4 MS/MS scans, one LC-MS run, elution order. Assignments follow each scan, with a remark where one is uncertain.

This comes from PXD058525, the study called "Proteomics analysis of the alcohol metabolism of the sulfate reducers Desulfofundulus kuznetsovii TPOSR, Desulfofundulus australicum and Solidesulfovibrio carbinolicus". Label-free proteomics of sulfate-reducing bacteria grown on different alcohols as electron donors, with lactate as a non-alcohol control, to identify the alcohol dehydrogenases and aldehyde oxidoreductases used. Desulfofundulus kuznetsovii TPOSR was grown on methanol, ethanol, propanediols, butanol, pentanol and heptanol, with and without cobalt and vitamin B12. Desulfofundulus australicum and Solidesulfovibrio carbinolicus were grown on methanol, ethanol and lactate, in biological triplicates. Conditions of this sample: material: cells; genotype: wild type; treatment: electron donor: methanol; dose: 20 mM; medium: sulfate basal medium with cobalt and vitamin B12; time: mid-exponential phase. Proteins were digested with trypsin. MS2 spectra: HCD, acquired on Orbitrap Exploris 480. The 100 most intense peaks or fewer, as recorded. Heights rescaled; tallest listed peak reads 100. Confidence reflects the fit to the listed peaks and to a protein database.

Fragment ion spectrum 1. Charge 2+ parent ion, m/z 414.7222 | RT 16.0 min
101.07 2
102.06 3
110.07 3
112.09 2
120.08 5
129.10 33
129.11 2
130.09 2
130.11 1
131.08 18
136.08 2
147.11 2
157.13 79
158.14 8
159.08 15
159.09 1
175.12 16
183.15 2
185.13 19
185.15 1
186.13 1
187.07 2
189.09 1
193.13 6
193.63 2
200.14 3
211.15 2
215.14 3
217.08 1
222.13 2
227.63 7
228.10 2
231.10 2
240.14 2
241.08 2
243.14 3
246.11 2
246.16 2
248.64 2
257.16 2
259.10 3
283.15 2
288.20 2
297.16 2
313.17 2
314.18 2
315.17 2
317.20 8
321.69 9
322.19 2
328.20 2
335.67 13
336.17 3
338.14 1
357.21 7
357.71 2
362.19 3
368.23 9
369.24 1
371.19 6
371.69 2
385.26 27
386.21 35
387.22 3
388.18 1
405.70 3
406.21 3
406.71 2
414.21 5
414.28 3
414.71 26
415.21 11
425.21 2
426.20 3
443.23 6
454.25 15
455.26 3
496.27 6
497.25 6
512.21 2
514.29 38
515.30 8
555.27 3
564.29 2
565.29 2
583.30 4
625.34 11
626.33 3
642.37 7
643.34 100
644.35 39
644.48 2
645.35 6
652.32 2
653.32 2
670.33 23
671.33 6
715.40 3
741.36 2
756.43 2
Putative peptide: no confident match

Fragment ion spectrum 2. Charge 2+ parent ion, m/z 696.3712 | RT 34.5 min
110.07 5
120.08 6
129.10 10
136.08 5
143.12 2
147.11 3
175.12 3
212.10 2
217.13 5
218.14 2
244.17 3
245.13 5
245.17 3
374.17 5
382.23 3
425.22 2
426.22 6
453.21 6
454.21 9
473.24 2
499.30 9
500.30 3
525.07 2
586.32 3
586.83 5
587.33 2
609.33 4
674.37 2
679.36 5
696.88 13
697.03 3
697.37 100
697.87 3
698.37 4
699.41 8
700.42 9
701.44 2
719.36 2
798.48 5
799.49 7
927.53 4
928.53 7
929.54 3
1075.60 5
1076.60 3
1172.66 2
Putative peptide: unknown

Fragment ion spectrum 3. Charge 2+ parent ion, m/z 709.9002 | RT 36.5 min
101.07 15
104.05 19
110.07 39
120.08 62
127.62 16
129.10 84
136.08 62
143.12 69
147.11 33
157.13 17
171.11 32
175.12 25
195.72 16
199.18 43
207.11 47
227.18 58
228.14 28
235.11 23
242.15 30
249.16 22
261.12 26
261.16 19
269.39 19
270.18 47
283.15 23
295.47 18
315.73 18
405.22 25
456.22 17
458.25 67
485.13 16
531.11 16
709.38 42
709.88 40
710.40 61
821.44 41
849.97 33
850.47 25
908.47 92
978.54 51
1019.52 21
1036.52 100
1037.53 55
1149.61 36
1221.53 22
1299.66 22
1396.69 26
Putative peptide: VGIIQSSYIPWR [almost certain, 98%]
Identified fragments: 175.12 y1; 458.25 y3; 821.44 y6; 908.47 y7; 1036.52 y8; 1149.61 y9; 270.18 b3; 129.10 a2; 101.07 Imm-Q; 136.08 Imm-Y; 1037.53 y8 isotope

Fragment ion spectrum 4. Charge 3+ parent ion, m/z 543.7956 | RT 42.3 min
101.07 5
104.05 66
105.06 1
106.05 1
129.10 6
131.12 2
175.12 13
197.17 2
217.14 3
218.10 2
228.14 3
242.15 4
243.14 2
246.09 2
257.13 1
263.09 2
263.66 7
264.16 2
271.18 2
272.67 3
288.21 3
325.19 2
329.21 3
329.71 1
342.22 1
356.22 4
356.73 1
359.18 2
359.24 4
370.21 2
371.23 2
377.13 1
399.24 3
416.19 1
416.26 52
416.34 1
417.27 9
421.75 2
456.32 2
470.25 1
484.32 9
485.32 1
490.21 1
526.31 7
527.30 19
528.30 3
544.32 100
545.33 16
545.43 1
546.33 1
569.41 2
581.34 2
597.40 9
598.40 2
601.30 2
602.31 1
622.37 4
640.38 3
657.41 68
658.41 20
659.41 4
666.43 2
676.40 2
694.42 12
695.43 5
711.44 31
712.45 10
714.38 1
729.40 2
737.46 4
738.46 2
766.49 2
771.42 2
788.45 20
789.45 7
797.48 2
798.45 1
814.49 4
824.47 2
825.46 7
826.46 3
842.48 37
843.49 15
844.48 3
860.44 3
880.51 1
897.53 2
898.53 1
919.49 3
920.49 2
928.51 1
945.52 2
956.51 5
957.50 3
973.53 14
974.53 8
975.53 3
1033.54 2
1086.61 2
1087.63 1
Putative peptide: unidentified
Part of the spectrum fits: KIEILNMMLQGALR/3 at m/z 543.98, with 175.12 y1; 288.21 y2; 359.24 y3; 371.23 b3; 416.26 y4; 484.32 b4; 544.32 y5; 597.40 b5; 657.41 y6; 711.44 b6; 788.45 y7; 842.48 b7; 919.49 y8; 973.53 b8; 1086.61 b9